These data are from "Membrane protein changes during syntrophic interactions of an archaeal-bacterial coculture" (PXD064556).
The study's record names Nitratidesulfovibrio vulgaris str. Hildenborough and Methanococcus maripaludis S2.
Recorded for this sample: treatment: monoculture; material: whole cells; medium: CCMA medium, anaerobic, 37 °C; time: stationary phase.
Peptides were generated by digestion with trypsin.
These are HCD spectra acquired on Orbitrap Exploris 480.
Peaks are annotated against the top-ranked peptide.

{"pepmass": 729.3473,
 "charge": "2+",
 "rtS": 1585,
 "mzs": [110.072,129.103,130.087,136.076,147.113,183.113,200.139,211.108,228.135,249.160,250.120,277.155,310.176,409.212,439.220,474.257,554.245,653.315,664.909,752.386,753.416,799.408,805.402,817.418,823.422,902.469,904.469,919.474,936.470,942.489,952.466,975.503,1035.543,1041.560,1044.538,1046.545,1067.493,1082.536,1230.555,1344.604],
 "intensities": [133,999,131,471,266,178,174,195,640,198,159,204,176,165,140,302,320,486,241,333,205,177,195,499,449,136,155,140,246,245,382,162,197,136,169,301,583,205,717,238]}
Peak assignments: y1 147.11 | y2 310.18 | y3 439.22 | y4 554.25 | y5 653.32 | y6 752.39 | y7 823.42 | y8 952.47 | y9 1067.49 | y10 1230.56 | y11 1344.60 | b2 228.14 | y1-H2O 129.10 | y1-NH3 130.09 | b2-NH3 211.11 | a2 200.14 | immonium Y 136.08
Best hit: INYDEAVVDEYK - 99%
Molecular formula: C65H96N14O24
Theoretical neutral mass: 1456.6722 Da
Precursor mass error: +5.4 ppm
Share of listed intensity explained: 59%
Cleavages seen: 11 of 11
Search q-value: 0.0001
Protein match: Carboxymuconolactone decarboxylase:Alkylhydroperoxidase AhpD core domain (cmd, Q6LZR3)
Protein's organism: Methanococcus maripaludis
Measured neutral mass: 1456.680 Da
Order not shown by the fragments: none